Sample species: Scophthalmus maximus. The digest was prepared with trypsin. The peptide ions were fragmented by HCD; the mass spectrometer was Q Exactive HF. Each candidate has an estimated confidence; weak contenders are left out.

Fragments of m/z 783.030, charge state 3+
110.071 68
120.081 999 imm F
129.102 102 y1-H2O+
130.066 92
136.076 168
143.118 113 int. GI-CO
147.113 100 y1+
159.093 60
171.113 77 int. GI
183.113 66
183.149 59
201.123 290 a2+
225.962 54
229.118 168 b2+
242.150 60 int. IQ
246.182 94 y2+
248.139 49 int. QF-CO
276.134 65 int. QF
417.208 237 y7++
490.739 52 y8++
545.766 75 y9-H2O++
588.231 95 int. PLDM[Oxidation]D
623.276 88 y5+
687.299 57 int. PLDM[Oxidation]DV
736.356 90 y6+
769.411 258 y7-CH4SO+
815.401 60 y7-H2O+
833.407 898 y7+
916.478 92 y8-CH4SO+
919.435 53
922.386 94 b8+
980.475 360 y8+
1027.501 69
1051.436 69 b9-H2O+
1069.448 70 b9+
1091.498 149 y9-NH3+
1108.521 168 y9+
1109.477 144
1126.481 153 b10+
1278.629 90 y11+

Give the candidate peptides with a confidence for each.
#1 EVFTDTDNFGIQFPLDM[Oxidation]DVK (0.99)